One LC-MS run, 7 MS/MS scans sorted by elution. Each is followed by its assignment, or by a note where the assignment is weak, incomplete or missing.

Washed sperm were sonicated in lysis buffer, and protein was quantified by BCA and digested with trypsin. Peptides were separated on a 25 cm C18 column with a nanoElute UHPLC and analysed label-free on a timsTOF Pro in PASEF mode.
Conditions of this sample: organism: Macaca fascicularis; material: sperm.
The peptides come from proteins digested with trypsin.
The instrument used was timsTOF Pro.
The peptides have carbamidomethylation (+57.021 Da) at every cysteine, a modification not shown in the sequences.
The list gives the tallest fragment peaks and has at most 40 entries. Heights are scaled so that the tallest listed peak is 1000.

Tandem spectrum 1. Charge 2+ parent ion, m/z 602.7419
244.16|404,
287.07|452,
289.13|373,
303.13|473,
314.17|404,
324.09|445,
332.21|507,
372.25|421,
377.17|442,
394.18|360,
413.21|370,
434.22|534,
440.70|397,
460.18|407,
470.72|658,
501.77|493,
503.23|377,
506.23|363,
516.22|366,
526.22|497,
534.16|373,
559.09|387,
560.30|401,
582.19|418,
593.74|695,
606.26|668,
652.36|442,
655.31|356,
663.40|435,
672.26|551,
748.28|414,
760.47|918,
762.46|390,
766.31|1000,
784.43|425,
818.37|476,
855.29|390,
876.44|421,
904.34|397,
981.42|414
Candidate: QFYCGDTEGK
Estimated confidence: 65%
Fragment matches:
244.16|404 (?),
287.07|452 (?),
289.13|373 (?),
303.13|473 (?),
314.17|404 (?),
324.09|445 (?),
332.21|507 (?),
372.25|421 (?),
377.17|442 (?),
394.18|360 (?),
413.21|370 (?),
434.22|534 (y_4),
440.70|397 (?),
460.18|407 (?),
470.72|658 (?),
501.77|493 (?),
503.23|377 (?),
506.23|363 (?),
516.22|366 (?),
526.22|497 (?),
534.16|373 (?),
559.09|387 (?),
560.30|401 (?),
582.19|418 (?),
593.74|695 (precursor-18^2),
606.26|668 (y_6),
652.36|442 (?),
655.31|356 (?),
663.40|435 (?),
672.26|551 (?),
748.28|414 (?),
760.47|918 (?),
762.46|390 (?),
766.31|1000 (y_7),
784.43|425 (?),
818.37|476 (?),
855.29|390 (b_7-17),
876.44|421 (?),
904.34|397 (?),
981.42|414 (?)

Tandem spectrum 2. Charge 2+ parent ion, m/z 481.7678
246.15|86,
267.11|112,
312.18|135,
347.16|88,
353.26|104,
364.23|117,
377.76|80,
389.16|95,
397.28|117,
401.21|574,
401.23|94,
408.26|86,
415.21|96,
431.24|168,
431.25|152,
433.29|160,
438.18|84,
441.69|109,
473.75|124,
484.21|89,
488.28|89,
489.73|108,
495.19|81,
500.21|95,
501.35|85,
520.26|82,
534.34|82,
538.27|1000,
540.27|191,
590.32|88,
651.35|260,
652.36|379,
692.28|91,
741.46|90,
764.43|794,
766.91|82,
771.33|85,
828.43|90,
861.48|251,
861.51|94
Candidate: TPLLHPER
Estimated confidence: 99%
Error: -14.0 ppm
Fragment matches:
246.15|86 (?),
267.11|112 (?),
312.18|135 (?),
347.16|88 (?),
353.26|104 (?),
364.23|117 (int LLH),
377.76|80 (?),
389.16|95 (?),
397.28|117 (?),
401.21|574 (y_3),
401.23|94 (?),
408.26|86 (?),
415.21|96 (?),
431.24|168 (?),
431.25|152 (y_7^2),
433.29|160 (?),
438.18|84 (?),
441.69|109 (?),
473.75|124 (?),
484.21|89 (?),
488.28|89 (?),
489.73|108 (?),
495.19|81 (?),
500.21|95 (?),
501.35|85 (?),
520.26|82 (y_4-18),
534.34|82 (?),
538.27|1000 (y_4),
540.27|191 (?),
590.32|88 (?),
651.35|260 (y_5),
652.36|379 (?),
692.28|91 (?),
741.46|90 (?),
764.43|794 (y_6),
766.91|82 (?),
771.33|85 (?),
828.43|90 (?),
861.48|251 (?),
861.51|94 (y_7)

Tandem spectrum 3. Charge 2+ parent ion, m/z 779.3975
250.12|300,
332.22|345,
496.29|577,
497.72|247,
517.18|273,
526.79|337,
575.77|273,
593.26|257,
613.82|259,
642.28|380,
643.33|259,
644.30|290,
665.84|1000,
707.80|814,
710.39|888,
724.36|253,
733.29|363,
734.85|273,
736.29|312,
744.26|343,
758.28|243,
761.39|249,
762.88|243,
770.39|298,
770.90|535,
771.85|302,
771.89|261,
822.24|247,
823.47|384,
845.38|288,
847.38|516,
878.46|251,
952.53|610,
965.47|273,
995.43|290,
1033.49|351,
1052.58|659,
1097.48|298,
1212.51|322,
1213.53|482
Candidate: EVNYTQLVDLHAR
Estimated confidence: 35%
Fragment matches:
250.12|300 (?),
332.22|345 (?),
496.29|577 (?),
497.72|247 (?),
517.18|273 (?),
526.79|337 (y_9^2),
575.77|273 (?),
593.26|257 (?),
613.82|259 (?),
642.28|380 (?),
643.33|259 (?),
644.30|290 (?),
665.84|1000 (?),
707.80|814 (?),
710.39|888 (y_6),
724.36|253 (?),
733.29|363 (?),
734.85|273 (?),
736.29|312 (?),
744.26|343 (?),
758.28|243 (?),
761.39|249 (?),
762.88|243 (?),
770.39|298 (precursor-18^2),
770.90|535 (precursor-17^2),
771.85|302 (?),
771.89|261 (?),
822.24|247 (?),
823.47|384 (y_7),
845.38|288 (?),
847.38|516 (?),
878.46|251 (?),
952.53|610 (?),
965.47|273 (?),
995.43|290 (?),
1033.49|351 (?),
1052.58|659 (y_9),
1097.48|298 (?),
1212.51|322 (?),
1213.53|482 (?)

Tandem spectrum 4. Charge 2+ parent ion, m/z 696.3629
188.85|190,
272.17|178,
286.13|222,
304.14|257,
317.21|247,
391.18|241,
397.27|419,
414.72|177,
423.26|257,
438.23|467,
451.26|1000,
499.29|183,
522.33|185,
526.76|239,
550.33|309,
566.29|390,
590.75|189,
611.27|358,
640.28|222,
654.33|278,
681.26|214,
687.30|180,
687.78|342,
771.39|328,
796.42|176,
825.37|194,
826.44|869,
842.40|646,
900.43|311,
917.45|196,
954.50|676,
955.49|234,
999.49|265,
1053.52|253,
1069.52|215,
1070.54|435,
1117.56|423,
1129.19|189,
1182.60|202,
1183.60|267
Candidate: unknown

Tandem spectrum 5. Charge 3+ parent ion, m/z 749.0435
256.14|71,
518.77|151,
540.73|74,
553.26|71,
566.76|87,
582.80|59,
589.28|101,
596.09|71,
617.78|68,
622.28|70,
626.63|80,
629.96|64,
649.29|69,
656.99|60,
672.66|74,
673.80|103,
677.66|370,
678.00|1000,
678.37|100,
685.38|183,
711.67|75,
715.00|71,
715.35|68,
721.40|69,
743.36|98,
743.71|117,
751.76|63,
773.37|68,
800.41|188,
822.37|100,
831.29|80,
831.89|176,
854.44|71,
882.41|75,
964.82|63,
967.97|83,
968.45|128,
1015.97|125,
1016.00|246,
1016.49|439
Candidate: LTPGLTHTMEQHVDPEALQK
Estimated confidence: 90%
Error: -5.4 ppm
Fragment matches:
256.14|71 (?),
518.77|151 (y_9^2),
540.73|74 (?),
553.26|71 (?),
566.76|87 (?),
582.80|59 (y_10^2),
589.28|101 (?),
596.09|71 (?),
617.78|68 (?),
622.28|70 (?),
626.63|80 (?),
629.96|64 (?),
649.29|69 (?),
656.99|60 (?),
672.66|74 (?),
673.80|103 (?),
677.66|370 (y_18^3),
678.00|1000 (?),
678.37|100 (?),
685.38|183 (y_6),
711.67|75 (?),
715.00|71 (?),
715.35|68 (?),
721.40|69 (?),
743.36|98 (precursor-17^3),
743.71|117 (?),
751.76|63 (?),
773.37|68 (?),
800.41|188 (y_7),
822.37|100 (?),
831.29|80 (?),
831.89|176 (y_14^2),
854.44|71 (?),
882.41|75 (y_15^2),
964.82|63 (?),
967.97|83 (?),
968.45|128 (?),
1015.97|125 (?),
1016.00|246 (y_18^2),
1016.49|439 (y_18^2 13C)

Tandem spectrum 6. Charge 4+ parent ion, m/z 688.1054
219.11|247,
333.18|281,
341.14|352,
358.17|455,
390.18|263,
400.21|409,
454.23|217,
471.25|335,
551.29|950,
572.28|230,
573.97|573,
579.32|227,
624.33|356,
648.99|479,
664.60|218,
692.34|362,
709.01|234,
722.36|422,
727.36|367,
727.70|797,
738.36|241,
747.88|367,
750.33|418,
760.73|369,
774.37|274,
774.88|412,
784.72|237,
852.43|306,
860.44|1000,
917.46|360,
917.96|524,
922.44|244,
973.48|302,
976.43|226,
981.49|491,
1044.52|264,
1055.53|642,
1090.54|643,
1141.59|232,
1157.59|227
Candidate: IDK[Carbamyl]AVAFQNPQTHVIENLHAAAYR
Estimated confidence: 40%
Fragment matches:
219.11|247 (int AF),
333.18|281 (?),
341.14|352 (?),
358.17|455 (int DK[Carbamyl]A),
390.18|263 (?),
400.21|409 (b_3),
454.23|217 (b_4-17),
471.25|335 (b_4),
551.29|950 (y_5),
572.28|230 (?),
573.97|573 (y_15^3),
579.32|227 (?),
624.33|356 (b_6-17),
648.99|479 (?),
664.60|218 (?),
692.34|362 (?),
709.01|234 (?),
722.36|422 (?),
727.36|367 (y_19^3),
727.70|797 (y_19^3 13C),
738.36|241 (b_13-18^2),
747.88|367 (y_13^2),
750.33|418 (?),
760.73|369 (?),
774.37|274 (?),
774.88|412 (?),
784.72|237 (?),
852.43|306 (?),
860.44|1000 (y_15^2),
917.46|360 (y_16^2),
917.96|524 (b_16^2),
922.44|244 (?),
973.48|302 (?),
976.43|226 (?),
981.49|491 (y_17^2),
1044.52|264 (y_9),
1055.53|642 (?),
1090.54|643 (y_19^2),
1141.59|232 (?),
1157.59|227 (y_10)

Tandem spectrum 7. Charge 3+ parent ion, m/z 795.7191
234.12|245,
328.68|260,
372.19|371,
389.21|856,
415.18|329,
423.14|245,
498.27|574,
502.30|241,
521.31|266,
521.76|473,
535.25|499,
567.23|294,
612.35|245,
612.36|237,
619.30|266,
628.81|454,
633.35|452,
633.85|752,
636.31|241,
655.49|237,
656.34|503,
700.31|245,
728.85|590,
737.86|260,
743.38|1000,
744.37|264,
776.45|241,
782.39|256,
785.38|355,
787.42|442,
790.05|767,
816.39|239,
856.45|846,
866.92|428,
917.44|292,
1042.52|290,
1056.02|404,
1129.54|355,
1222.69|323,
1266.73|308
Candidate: QFLYTYIAEVDGEISASHVSR
Estimated confidence: 99%
Error: -12.3 ppm
Fragment matches:
234.12|245 (?),
328.68|260 (y_6^2),
372.19|371 (b_3-17),
389.21|856 (b_3),
415.18|329 (int AEVD),
423.14|245 (?),
498.27|574 (y_4),
502.30|241 (?),
521.31|266 (?),
521.76|473 (y_10^2),
535.25|499 (b_4-17),
567.23|294 (?),
612.35|245 (?),
612.36|237 (?),
619.30|266 (?),
628.81|454 (y_12^2),
633.35|452 (?),
633.85|752 (?),
636.31|241 (b_5-17),
655.49|237 (?),
656.34|503 (y_6),
700.31|245 (?),
728.85|590 (y_14^2),
737.86|260 (?),
743.38|1000 (y_7),
744.37|264 (?),
776.45|241 (?),
782.39|256 (?),
785.38|355 (y_15^2),
787.42|442 (?),
790.05|767 (precursor-17^3),
816.39|239 (b_6),
856.45|846 (y_8),
866.92|428 (y_16^2),
917.44|292 (y_17^2),
1042.52|290 (y_10),
1056.02|404 (?),
1129.54|355 (b_9),
1222.69|323 (?),
1266.73|308 (?)